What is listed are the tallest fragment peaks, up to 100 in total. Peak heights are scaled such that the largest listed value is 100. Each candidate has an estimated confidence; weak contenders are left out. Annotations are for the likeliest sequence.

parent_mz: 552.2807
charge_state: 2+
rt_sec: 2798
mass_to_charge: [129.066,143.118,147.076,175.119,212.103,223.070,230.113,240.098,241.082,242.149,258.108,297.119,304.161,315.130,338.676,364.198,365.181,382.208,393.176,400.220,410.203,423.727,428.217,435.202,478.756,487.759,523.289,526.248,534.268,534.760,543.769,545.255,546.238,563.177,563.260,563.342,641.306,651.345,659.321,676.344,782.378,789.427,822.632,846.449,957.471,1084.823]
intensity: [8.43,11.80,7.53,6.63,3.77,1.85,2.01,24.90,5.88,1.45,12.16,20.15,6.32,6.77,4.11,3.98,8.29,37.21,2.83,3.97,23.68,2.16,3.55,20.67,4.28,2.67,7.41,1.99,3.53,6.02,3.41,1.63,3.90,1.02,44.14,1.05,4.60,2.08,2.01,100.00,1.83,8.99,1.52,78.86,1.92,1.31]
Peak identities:
y(1)	175.119
a(2)	230.113
b(2)-H2O	240.098
b(2)-NH3	241.082
internal-LQ	242.149
b(2)	258.108
b(3)-H2O	297.119
y(2)	304.161
b(3)	315.130
y(5)²⁺	338.676
a(4)	400.220
b(4)-H2O	410.203
y(7)²⁺	423.727
b(4)	428.217
y(3)	435.202
y(8)-H2O²⁺	478.756
y(8)²⁺	487.759
b(5)-H2O	523.289
p-NH3²⁺	543.769
y(4)-H2O	545.255
y(4)-NH3	546.238
y(4)	563.260
b(6)-H2O	651.345
y(5)-NH3	659.321
y(5)	676.344
y(6)	789.427
y(7)	846.449
Top candidate: EQGILQMER
Confidence: confident, 99%
Chemical formula: C45H78N14O16S | Error: +2.5 ppm | Explained intensity: 79% | Organism: Schizosaccharomyces pombe | Order not shown by the fragments: none

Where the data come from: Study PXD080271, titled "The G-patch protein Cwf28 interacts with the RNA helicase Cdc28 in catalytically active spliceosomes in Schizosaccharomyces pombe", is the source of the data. The sample originates from Schizosaccharomyces pombe. Recorded for this sample: strain: h- cwf28-TAP::KanMX4; genotype: Cwf28 C-terminally TAP-tagged; material: tandem affinity purification eluate from cells; treatment: bait: Cwf28-TAP; medium: YE + 5S, 32 °C; extract: tandem affinity purification, tryptic digest. Proteins were subjected to digestion with trypsin. Note that the data were acquired on LTQ Orbitrap Elite with HCD fragmentation.